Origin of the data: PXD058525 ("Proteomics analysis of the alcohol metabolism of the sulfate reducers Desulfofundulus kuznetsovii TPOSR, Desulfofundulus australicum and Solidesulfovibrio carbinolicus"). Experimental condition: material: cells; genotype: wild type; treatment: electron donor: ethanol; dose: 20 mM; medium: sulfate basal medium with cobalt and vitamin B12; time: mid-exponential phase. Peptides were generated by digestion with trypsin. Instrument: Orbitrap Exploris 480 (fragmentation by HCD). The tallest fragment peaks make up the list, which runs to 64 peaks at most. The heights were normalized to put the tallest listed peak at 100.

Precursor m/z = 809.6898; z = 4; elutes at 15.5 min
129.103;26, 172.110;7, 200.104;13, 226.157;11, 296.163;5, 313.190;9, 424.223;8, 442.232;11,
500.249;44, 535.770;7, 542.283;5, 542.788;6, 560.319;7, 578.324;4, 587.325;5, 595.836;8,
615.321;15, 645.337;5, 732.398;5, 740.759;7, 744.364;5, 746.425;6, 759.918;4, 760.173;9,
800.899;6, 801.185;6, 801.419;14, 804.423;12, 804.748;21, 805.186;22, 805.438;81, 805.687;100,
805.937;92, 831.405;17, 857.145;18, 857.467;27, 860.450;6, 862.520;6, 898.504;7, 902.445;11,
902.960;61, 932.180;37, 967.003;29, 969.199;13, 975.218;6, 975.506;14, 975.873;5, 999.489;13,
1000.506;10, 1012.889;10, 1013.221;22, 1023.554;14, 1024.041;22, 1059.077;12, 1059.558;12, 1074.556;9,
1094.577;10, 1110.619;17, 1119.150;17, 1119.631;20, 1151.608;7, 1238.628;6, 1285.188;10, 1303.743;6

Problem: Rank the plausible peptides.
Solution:
  QALEPKPAVNAAIKPPRSEPAAPASESGQAPR (confidence 99%)

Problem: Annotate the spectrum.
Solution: {"y3++": 172.110, "y6": 615.321, "y7": 744.364, "y8": 831.405, "y9": 902.445, "y10": 999.489, "y10++": 500.249, "y11++": 535.770, "y13": 1238.628, "y18++": 902.960, "y19++": 967.003, "y20++": 1023.554, "y21++": 1059.077, "y22++": 1094.577, "y23++": 1151.608, "y26++": 1285.188, "y28+++": 932.180, "y30+++": 1012.889, "y30++++": 759.918, "b2": 200.104, "b3": 313.190, "b4": 442.232, "b11": 1119.631, "b11++": 560.319, "b12++": 595.836, "b13": 1303.743, "b22++": 1119.150, "b22+++": 746.425, "b3-NH3": 296.163, "b4-H2O": 424.223, "b12-NH3++": 587.325, "b22-NH3++": 1110.619, "parent-H2O++++": 805.186, "parent-NH3++++": 805.438, "internal-PK": 226.157, "y30++++ isotope": 760.173, "parent-NH3++++ isotope": 805.687, "parent-NH3++++ 2nd isotope": 805.937, "y30+++ isotope": 1013.221}